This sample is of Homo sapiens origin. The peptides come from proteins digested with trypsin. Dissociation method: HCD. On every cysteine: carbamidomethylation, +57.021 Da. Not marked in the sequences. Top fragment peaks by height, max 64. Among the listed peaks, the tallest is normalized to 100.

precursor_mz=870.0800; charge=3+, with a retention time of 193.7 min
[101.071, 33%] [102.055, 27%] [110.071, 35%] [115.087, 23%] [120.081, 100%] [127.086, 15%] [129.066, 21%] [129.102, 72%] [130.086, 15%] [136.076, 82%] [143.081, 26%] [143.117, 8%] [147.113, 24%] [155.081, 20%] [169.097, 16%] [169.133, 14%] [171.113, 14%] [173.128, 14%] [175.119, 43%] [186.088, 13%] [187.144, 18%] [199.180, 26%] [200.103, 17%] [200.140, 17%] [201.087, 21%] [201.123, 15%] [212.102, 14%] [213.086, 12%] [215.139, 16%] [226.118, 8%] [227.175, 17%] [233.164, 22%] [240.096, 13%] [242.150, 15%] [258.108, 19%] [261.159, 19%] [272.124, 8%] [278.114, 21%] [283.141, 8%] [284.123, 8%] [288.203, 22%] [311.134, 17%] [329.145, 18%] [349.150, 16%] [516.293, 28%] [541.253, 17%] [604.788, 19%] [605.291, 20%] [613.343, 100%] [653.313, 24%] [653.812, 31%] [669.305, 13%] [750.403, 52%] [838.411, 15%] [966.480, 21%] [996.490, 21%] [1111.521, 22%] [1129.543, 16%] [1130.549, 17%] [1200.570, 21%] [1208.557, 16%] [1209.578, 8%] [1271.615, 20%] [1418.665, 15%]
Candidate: AAEGAEAQGFSGLFAAYTDHPPPFR via the M+1 peak
Estimated confidence: 0.85
Lower-ranked matches: something else, probability 0.15
Mods: none
Molecular formula: C119H167N31O36
Calculated monoisotopic mass: 2606.2190 Da
Bonds covered: 12 of 24
Protein: Vacuolar protein sorting-associated protein 18 homolog (VPS18, Q9P253)
Location: 235-259
Organism: Homo sapiens
Precursor neutral mass: 2607.218 Da (M+1 peak)
Assigned peaks:
m/z 101.071: Q immonium
m/z 102.055: E immonium
m/z 110.071: H immonium
m/z 115.087: a2
m/z 120.081: F immonium
m/z 129.066: int. GA
m/z 136.076: Y immonium
m/z 143.081: b2
m/z 143.117: int. GL-CO
m/z 171.113: int. GL
m/z 175.119: y1
m/z 186.088: int. QG
m/z 200.103: int. AQ
m/z 201.087: int. AE
m/z 233.164: int. LF-CO
m/z 240.096: int. AEG-H2O
m/z 258.108: int. AEG
m/z 261.159: int. LF
m/z 272.124: b3
m/z 311.134: b4-H2O
m/z 329.145: b4
m/z 349.150: int. GFSG
m/z 516.293: y4
m/z 613.343: y5
m/z 750.403: y6
m/z 838.411: y15²⁺
m/z 966.480: y8
m/z 1111.521: y9-H2O
m/z 1129.543: y9
m/z 1130.549: y9 13C
m/z 1200.570: y10
m/z 1208.557: b24-NH3²⁺
m/z 1271.615: y11